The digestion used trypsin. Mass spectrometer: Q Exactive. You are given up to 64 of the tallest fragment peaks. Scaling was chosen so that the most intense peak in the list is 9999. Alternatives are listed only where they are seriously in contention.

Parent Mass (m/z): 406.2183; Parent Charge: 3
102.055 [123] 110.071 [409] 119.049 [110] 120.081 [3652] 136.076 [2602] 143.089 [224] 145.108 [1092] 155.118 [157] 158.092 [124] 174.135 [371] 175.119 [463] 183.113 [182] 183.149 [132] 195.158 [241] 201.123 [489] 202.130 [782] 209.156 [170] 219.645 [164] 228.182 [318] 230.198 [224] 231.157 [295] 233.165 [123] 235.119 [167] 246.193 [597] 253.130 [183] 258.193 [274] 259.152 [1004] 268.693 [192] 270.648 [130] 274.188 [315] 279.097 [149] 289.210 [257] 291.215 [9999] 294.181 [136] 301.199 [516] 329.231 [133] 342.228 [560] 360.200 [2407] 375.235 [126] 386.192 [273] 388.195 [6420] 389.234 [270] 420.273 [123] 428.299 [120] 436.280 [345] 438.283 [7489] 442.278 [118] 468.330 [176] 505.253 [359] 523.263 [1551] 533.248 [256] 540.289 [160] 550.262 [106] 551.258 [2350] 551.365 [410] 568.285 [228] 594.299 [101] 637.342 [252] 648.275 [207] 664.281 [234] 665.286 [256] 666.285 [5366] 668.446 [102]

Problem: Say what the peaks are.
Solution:
291.215 → y(1)
438.283 → y(2)
219.645 → y(2)^2
551.365 → y(3)
202.130 → b(1)
259.152 → b(2)
388.195 → b(3)
551.258 → b(4)
666.285 → b(5)
274.188 → y(1)-NH3
420.273 → y(2)-H2O
533.248 → b(4)-H2O
648.275 → b(5)-H2O
174.135 → a(1)
231.157 → a(2)
360.200 → a(3)
523.263 → a(4)
279.097 → int(YD)
102.055 → Imm-E
120.081 → Imm-F
136.076 → Imm-Y
145.108 → intact tag

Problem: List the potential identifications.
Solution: [+144.1021]-GGEYDIFK[+144.1021]
Confidence: secure